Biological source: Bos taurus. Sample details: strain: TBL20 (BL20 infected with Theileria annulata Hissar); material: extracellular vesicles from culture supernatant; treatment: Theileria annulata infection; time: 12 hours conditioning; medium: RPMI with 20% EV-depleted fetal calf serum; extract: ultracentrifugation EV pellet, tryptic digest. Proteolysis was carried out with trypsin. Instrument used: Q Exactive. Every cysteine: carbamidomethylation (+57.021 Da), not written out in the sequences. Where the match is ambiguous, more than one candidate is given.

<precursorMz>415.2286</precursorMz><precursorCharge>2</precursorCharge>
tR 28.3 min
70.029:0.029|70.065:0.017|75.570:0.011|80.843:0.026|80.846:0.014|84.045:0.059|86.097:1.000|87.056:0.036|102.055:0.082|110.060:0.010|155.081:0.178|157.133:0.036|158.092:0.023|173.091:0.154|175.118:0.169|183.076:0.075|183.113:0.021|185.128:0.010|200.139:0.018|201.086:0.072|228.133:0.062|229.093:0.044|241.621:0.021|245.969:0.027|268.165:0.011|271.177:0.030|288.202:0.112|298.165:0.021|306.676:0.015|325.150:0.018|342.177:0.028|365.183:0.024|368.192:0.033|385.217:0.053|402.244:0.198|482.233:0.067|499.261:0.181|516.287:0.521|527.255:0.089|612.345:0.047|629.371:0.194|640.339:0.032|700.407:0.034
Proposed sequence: EALNNLR (very high)
Mods: none
Formula: C34H60N12O12
Precursor error: -3.3 ppm
Explained intensity: 83%
Bonds covered: 6 of 6
Order not fixed by the main ion series: none
Matched peaks:
84.045: imm(E-H2O)
86.097: imm(L/I)
87.056: imm(N)
102.055: a(1)
157.133: int(AL-CO)
158.092: y(1)-NH3
173.091: a(2)
175.118: y(1)
183.076: b(2)-H2O
185.128: int(AL)
200.139: int(LN-CO)
201.086: b(2)
228.133: int(LN)
229.093: int(NN)
271.177: y(2)-NH3
288.202: y(2)
306.676: y(5)-NH3++
342.177: int(LNN)
385.217: y(3)-NH3
402.244: y(3)
499.261: y(4)-NH3
516.287: y(4)
612.345: y(5)-NH3
629.371: y(5)
700.407: y(6)